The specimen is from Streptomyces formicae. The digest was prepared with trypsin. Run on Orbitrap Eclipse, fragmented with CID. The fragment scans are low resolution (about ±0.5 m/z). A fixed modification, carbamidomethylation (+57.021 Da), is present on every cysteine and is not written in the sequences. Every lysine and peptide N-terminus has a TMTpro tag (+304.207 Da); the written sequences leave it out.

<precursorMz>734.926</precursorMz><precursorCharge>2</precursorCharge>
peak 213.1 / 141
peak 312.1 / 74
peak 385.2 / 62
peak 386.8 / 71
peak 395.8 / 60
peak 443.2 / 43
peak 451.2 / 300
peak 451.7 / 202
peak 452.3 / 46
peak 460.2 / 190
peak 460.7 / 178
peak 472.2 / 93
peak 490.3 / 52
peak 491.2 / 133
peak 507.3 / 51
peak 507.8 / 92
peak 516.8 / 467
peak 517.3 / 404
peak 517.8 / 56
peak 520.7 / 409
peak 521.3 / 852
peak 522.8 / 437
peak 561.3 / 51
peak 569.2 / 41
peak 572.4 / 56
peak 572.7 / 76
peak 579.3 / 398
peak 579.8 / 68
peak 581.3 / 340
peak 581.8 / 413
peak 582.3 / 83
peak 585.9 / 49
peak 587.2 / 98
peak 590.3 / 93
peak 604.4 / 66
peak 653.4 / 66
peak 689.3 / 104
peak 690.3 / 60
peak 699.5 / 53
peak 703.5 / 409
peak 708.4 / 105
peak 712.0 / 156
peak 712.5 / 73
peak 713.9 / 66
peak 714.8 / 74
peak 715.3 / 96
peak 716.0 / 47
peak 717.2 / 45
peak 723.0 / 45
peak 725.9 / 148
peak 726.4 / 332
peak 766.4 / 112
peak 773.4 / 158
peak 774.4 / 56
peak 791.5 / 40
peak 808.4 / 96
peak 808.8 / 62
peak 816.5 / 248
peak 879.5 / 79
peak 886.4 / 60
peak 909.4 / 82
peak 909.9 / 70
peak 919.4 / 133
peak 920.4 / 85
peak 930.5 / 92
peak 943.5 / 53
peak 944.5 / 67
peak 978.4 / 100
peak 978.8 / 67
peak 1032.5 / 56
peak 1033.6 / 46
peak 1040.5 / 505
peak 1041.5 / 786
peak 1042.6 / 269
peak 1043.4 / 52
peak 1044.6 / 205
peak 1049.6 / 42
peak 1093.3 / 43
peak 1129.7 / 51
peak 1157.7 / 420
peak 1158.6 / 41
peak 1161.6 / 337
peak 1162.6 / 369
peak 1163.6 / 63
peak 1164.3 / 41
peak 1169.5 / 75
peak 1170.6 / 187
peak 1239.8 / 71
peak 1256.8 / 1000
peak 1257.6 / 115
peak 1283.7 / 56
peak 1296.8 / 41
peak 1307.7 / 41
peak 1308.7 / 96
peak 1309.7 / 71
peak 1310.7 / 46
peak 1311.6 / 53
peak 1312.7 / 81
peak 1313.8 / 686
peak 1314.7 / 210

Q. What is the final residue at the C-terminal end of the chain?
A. That is histidine (H).

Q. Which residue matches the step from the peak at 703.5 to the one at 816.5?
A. Peak-to-peak difference 113.0; matches leucine or isoleucine (L/I), residue mass 113.1.

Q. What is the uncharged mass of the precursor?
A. 1467.837 Da, where the mass equals 2 times (m/z − 1.00728).

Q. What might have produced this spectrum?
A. ADIVLNNLVGH (confidence 0.99)

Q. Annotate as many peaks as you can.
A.
- 213.1: y2
- 312.1: y3
- 491.2: b2
- 604.4: b3
- 653.4: y6
- 703.5: b4
- 726.4: prec-H2O 2+
- 766.4: y7
- 816.5: b5
- 930.5: b6
- 978.4: y9
- 1044.6: b7
- 1129.7: a8
- 1157.7: b8
- 1158.6: b8 iso1
- 1239.8: b9-NH3
- 1256.8: b9
- 1257.6: b9 iso1
- 1296.8: b10-NH3
- 1313.8: b10
- 1314.7: b10 iso1

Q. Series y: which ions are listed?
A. y2, y3, y6, y7 and y9.